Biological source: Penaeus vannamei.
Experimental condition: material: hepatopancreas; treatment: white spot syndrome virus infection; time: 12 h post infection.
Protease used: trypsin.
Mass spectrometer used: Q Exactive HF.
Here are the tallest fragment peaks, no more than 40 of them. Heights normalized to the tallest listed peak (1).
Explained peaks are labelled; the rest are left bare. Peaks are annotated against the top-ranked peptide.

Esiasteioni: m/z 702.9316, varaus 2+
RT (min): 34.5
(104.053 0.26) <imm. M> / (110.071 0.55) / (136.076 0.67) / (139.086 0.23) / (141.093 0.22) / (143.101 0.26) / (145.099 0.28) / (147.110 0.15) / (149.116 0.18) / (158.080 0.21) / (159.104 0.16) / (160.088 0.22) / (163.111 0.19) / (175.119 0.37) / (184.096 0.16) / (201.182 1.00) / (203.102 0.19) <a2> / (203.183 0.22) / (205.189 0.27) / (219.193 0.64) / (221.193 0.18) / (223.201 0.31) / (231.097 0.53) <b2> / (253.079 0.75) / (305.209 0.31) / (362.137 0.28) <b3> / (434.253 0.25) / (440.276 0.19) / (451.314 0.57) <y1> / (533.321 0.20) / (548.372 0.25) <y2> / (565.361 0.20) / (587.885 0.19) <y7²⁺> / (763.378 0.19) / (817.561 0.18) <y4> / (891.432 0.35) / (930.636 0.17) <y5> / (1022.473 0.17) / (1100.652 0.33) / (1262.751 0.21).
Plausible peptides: {"TEMLIIRPK(itraq8)": "confident, 99%"}
Modifications: an iTRAQ 8-plex tag on K9; Calculated mass: 1403.8477 Da; Backbone bonds with an ion: 6 of 8; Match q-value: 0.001; From protein: Niemann-pick C1 (C7M84_020508, A0A3R7MH51); Position in protein: 333-341; Precursor neutral mass: 1403.849 Da